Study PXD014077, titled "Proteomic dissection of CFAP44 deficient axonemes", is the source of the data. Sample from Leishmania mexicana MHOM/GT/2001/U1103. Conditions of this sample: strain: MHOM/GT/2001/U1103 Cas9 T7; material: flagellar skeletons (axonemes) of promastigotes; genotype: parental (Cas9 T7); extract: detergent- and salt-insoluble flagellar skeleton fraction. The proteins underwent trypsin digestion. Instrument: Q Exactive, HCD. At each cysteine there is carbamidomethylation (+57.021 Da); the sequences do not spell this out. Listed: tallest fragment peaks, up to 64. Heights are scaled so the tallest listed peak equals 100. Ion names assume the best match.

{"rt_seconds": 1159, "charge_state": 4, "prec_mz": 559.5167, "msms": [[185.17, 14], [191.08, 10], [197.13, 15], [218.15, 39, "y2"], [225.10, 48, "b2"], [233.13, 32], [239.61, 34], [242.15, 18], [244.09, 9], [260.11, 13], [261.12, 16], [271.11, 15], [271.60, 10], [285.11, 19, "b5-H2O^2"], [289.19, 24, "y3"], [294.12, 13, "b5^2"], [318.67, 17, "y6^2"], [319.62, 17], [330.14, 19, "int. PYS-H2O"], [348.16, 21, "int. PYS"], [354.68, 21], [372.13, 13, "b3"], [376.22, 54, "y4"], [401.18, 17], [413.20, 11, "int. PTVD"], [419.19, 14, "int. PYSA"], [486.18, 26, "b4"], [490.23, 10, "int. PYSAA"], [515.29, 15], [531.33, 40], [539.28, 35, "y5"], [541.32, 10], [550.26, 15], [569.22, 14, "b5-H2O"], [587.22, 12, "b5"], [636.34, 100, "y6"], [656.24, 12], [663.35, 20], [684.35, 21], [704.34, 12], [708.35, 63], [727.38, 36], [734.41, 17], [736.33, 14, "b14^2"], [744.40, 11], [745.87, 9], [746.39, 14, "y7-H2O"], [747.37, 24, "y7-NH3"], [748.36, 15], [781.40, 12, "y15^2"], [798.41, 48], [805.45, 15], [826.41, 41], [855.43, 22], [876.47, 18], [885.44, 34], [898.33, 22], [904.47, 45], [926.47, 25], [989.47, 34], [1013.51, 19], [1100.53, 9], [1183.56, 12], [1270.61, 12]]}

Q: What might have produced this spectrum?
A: HSM(ox)NTSAGTRPTVDQPYSAAK
Est. probability: 99%

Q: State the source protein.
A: Uncharacterized protein (LMXM_04_0050, E9AJY9), residues 346 to 366.

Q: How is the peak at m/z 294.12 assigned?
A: The m/z 294.12 peak is b5^2, meaning the first 5 residues (HSMNT), charge 2+.

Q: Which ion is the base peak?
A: For m/z 636.34, the assignment is y6: the last 6 residues (PYSAAK), charge 1+.

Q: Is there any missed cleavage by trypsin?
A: No missed sites.